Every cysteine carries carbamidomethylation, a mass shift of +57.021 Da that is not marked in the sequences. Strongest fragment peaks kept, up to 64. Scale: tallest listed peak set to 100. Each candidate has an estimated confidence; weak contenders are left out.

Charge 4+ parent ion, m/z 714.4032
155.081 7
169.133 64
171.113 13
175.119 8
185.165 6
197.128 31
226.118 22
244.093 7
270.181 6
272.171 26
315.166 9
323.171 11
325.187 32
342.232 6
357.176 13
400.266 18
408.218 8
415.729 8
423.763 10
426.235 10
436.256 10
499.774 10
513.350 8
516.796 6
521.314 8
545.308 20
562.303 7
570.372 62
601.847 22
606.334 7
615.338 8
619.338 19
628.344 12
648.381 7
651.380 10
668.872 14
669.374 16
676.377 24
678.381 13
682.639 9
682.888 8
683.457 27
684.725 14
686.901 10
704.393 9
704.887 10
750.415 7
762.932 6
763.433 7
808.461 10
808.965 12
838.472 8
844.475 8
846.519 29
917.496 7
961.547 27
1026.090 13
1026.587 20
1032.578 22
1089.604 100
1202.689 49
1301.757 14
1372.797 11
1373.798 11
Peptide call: GAPVQTIHPGPAIGSVAVLGADYLGLKPR
Match confidence: firm
Modifications: none | Error: -1.0 ppm | Protein: Na(+)-translocating NADH-quinone reductase subunit A (nqrA, Q5LLJ1) | Protein positions: 16-44 | Species: Ruegeria pomeroyi | Observed mass: 2853.584 Da | Residues whose order the peaks leave open: G1-P3, Q5-H8, P9-I13, G14-V16
Annotated peaks: 155.081 = int. PG, 169.133 = int. PV-CO, 171.113 = int. IG, 175.119 = y1, 197.128 = int. PV, 226.118 = b3, 244.093 = int. GAD, 270.181 = int. VAV, 272.171 = y2, 315.166 = int. GSVA, 323.171 = int. PGPA, 325.187 = b4, 342.232 = y6++, 357.176 = int. LGAD, 400.266 = y3, 423.763 = y7++, 426.235 = int. PVQT, 436.256 = int. PGPAI, 513.350 = y4, 516.796 = y9++, 545.308 = y10++, 570.372 = y5, 601.847 = y11++, 651.380 = y12++, 676.377 = int. PVQTIH, 678.381 = y13-NH3++, 683.457 = y6, 686.901 = y13++, 808.461 = y16++, 808.965 = y16++ iso1, 846.519 = y7, 961.547 = y8, 1026.090 = y21++, 1026.587 = y21++ iso1, 1032.578 = y9, 1089.604 = y10, 1202.689 = y11, 1301.757 = y12, 1372.797 = y13, 1373.798 = y13 iso1

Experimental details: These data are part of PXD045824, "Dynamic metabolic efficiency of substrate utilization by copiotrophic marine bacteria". Species listed for the study: Alteromonas macleodii and Ruegeria pomeroyi DSS-3. Recorded for this sample: strain: DSS-3; material: cells; medium: glucose + acetate. Digest: trypsin. What were the spectra measured on? Orbitrap Fusion.